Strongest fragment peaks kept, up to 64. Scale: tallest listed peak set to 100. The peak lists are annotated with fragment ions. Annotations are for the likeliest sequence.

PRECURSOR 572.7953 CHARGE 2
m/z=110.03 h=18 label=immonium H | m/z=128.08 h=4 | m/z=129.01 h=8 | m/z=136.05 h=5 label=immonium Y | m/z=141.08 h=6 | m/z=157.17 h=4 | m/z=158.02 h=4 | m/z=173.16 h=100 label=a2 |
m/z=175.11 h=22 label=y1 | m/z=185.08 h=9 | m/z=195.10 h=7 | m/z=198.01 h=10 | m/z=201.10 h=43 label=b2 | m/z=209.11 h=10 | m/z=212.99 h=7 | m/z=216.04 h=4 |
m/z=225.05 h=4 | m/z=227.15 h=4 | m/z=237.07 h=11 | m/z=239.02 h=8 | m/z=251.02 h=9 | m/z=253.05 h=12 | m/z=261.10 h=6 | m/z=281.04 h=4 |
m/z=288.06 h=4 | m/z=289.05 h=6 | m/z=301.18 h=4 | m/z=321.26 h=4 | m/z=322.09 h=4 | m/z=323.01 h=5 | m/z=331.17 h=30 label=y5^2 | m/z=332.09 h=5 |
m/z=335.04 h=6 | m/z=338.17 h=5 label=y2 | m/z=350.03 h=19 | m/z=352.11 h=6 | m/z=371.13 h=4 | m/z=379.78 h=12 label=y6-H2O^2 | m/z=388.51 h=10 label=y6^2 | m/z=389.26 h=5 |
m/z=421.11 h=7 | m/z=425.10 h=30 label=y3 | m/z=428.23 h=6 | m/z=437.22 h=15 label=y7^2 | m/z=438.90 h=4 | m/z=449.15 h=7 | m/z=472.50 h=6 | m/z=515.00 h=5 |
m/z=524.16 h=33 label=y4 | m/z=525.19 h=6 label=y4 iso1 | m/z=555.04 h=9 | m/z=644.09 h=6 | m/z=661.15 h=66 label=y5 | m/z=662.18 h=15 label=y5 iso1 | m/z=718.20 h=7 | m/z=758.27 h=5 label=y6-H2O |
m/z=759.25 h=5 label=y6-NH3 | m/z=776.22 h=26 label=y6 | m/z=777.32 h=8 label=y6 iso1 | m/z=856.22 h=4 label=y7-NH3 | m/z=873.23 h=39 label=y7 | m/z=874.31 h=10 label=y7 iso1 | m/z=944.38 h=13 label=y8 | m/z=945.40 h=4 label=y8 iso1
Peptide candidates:
- SLAPDHVSYR	confident
Formula: C50H77N15O16
Precursor error: +7.7 ppm
Share of listed intensity explained: 67%
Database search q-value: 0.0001
From protein: Peptidase B (pepB, Q9KTX5)
Residues the ladder does not order: S1-L2

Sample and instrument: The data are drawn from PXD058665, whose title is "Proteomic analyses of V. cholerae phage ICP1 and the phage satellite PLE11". Species in the dataset: Vibrio cholerae O1 biovar El Tor str. N16961 and Vibrio phage ICP1_2006_E. Sample conditions: strain: ICP1_2006_Dha_E deltaCRISPR deltacas2-3; material: purified ICP1 virions; genotype: PLE-negative host; treatment: infection with ICP1_2006_Dha_E deltaCRISPR deltacas2-3 at MOI 2.5. The proteins underwent trypsin digestion. Instrument and fragmentation method: Orbitrap Fusion Lumos, HCD. MS2 resolution: low (0.5 m/z tolerance).